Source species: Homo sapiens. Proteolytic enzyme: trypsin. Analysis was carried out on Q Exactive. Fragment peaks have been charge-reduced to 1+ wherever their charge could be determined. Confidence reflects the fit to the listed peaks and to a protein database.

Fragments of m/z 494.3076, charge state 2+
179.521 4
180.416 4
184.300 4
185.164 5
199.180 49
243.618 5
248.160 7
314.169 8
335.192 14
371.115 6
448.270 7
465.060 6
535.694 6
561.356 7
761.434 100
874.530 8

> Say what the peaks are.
{"y2 +TK": 248.160, "y3 +S": 335.192, "y4 +L": 448.270, "y5 +L": 561.356, "y7 +AE": 761.434, "y8 +I": 874.530, "a2": 199.180, "int IAE": 314.169}

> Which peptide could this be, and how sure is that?
IIAELLSTK [0.99]

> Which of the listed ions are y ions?
y2, y3, y4, y5, y7 and y8.

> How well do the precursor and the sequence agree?
Compared with the calculated m/z (494.3079), the error amounts to -0.6 ppm.

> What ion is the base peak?
m/z 761.434 corresponds to y7, i.e. the last 7 residues (AELLSTK), charge 1+.

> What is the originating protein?
Unconventional myosin-Id (MYO1D, O94832), residues 299 to 307.